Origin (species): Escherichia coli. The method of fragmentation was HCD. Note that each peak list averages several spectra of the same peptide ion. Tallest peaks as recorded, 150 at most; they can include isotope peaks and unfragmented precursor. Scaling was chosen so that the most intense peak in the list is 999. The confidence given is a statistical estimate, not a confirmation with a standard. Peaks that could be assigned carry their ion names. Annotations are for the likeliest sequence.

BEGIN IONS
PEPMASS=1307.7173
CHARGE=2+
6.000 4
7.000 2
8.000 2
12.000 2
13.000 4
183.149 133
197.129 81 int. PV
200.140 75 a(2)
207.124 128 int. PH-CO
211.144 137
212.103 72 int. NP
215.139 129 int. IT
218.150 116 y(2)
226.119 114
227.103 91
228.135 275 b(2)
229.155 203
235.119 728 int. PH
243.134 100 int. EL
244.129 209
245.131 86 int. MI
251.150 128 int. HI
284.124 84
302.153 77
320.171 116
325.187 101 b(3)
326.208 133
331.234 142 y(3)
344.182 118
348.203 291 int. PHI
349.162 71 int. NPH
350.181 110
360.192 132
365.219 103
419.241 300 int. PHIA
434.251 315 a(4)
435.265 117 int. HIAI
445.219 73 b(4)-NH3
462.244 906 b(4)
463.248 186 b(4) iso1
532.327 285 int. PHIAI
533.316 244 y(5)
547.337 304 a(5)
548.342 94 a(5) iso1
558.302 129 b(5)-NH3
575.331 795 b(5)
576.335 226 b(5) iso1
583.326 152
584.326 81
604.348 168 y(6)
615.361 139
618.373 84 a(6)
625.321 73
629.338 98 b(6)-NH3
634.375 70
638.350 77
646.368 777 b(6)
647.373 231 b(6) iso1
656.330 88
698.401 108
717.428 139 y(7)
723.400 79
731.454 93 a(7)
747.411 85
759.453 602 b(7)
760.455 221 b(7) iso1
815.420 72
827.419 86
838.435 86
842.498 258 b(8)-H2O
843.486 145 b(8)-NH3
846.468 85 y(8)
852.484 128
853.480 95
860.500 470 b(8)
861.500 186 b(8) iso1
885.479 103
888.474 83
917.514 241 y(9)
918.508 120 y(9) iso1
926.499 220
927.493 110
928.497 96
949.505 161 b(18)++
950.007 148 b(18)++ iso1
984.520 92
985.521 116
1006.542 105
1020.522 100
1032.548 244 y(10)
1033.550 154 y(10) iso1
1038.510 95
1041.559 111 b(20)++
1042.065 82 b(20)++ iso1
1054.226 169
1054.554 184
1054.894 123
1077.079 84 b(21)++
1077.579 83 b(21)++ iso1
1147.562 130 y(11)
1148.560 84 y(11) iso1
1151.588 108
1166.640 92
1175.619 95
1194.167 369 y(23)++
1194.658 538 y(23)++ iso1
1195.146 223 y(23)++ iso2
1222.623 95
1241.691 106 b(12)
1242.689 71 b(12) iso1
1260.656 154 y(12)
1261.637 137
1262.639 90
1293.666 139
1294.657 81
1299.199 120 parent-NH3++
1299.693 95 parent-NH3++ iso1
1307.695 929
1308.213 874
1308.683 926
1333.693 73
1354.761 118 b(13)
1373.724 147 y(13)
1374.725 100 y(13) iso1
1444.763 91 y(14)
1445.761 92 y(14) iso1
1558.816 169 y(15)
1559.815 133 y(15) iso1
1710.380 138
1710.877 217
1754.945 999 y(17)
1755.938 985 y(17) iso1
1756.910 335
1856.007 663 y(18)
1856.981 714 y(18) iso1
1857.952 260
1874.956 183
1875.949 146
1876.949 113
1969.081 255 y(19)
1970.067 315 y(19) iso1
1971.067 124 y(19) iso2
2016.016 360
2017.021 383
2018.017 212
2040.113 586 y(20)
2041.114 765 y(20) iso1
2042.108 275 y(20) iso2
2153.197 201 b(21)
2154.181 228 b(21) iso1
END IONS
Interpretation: INPHIAITPVNALLDDAELAAMIAK
P(correct): 0.99
Lower-ranked matches: none
Mods: none; Formula: C117H196N30O35S; Calculated mass: 2613.4200 Da; Cleavages seen: 21 of 24; Residues the ladder does not order: I1-N2, P9-V10, A24-K25